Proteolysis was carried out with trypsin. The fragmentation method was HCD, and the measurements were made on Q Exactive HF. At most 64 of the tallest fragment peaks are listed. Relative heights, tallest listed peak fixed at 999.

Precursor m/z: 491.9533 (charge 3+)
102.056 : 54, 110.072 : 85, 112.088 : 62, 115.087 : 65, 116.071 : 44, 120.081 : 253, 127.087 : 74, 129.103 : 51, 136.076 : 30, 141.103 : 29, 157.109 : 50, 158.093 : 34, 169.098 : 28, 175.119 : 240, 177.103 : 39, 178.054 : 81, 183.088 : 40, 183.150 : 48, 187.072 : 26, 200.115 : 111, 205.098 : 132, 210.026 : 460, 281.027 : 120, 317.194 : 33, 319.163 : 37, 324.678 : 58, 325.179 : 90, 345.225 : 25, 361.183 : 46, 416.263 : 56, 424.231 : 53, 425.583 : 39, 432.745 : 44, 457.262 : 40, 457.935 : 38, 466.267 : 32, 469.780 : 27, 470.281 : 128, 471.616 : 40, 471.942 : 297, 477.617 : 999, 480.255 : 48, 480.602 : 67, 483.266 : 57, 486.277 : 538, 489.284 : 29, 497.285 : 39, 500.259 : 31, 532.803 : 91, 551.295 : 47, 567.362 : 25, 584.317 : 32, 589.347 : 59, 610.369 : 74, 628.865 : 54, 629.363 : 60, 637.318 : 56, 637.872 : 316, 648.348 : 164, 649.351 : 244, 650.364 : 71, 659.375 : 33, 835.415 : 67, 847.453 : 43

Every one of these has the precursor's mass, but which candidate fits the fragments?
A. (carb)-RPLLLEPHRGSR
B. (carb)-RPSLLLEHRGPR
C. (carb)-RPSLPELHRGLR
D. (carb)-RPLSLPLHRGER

(carb)-RPLSLPLHRGER, candidate D. Tally of matched b and y ions: 6 for A, 9 for B, 8 for C and 11 for D.

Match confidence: probable
Matched peaks:
102.056	E immonium
110.072	H immonium
112.088	R-NH3 immonium
157.109	y1-H2O
158.093	y1-NH3
175.119	y1
200.115	b1
319.163	y5-NH3^2
361.183	y3
424.231	y7-NH3^2
425.583	y11^3
432.745	y7^2
470.281	b8-H2O^2
480.255	b4-NH3
486.277	precursor-NH3^3
489.284	y8^2
497.285	b4
500.259	y4-NH3
532.803	y9^2
589.347	y10^2
610.369	b5
628.865	y11-H2O^2
629.363	y11-NH3^2
637.318	y5-NH3
637.872	y11^2
650.364	b11^2
847.453	y7-NH3